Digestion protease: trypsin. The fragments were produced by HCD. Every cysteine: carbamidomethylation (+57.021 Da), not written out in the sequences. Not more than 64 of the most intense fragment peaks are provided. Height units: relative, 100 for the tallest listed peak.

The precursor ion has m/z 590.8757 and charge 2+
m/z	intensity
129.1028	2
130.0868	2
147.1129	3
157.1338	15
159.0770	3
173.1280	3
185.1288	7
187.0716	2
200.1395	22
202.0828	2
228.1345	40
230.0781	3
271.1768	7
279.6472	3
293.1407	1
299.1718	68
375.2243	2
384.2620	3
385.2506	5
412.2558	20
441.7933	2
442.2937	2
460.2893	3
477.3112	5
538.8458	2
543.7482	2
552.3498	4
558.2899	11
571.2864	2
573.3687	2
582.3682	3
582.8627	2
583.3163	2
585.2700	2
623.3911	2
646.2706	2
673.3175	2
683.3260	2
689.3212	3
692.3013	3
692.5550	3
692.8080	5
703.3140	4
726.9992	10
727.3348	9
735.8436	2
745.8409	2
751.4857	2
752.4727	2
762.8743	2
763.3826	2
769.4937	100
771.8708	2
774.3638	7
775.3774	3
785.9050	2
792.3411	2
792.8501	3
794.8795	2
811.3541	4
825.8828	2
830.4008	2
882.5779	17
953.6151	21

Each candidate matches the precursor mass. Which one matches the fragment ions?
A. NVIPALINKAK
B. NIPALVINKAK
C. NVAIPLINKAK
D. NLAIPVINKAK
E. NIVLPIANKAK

D; NLAIPVINKAK. b and y ions with a match: 3 for A, 6 for B, 3 for C, 12 for D and 5 for E.

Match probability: 99%
Labelled peaks: y_1 (147.1129); y_4 (460.2893); y_5 (573.3687); y_7 (769.4937); y_7++ (385.2506); y_8 (882.5779); y_8++ (441.7933); y_9 (953.6151); y_9++ (477.3112); b_2 (228.1345); b_3 (299.1718); b_4 (412.2558); y_1-H2O (129.1028); y_1-NH3 (130.0868); y_7-NH3 (752.4727); a_2 (200.1395); a_3 (271.1768); a_4 (384.2620); internal LA-CO (157.1338); internal LA (185.1288); internal PVINK (552.3498); internal PVINKA (623.3911); y_8++ isotope (442.2937)